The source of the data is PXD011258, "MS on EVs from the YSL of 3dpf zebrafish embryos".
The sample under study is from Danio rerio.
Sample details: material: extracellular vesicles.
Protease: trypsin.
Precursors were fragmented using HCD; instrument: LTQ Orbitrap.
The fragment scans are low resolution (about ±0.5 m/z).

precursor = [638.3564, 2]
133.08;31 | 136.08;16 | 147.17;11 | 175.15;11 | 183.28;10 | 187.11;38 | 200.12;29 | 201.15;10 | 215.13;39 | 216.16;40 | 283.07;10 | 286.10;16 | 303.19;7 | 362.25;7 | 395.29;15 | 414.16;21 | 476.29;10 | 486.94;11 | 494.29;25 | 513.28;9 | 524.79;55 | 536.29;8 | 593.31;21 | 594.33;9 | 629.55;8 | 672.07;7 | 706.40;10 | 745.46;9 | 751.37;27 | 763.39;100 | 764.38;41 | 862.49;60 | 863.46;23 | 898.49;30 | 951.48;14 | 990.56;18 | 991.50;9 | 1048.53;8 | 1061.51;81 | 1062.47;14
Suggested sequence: DVAQVGLVVYGR (99%)
Modified residues: none; Formula: C57H94N16O17; Explained intensity: 63%; Organism: Danio rerio; Measured neutral mass: 1274.698 Da; Stretches of unproven order: D1-V2, Y10-G11
Fragment assignments:
133.08;31 = n/a | 136.08;16 = immonium Y | 147.17;11 = n/a | 175.15;11 = y1 | 183.28;10 = n/a | 187.11;38 = a2 | 200.12;29 = n/a | 201.15;10 = n/a | 215.13;39 = b2 | 216.16;40 = n/a | 283.07;10 = n/a | 286.10;16 = b3 | 303.19;7 = n/a | 362.25;7 = n/a | 395.29;15 = y3 | 414.16;21 = b4 | 476.29;10 = y4-H2O | 486.94;11 = n/a | 494.29;25 = y4 | 513.28;9 = b5 | 524.79;55 = n/a | 536.29;8 = n/a | 593.31;21 = y5 | 594.33;9 = y5 M+1 | 629.55;8 = p-H2O(2+) | 672.07;7 = n/a | 706.40;10 = y6 | 745.46;9 = y7-H2O | 751.37;27 = n/a | 763.39;100 = y7 | 764.38;41 = y7 M+1 | 862.49;60 = y8 | 863.46;23 = n/a | 898.49;30 = n/a | 951.48;14 = n/a | 990.56;18 = y9 | 991.50;9 = y9 M+1 | 1048.53;8 = n/a | 1061.51;81 = y10 | 1062.47;14 = y10 M+1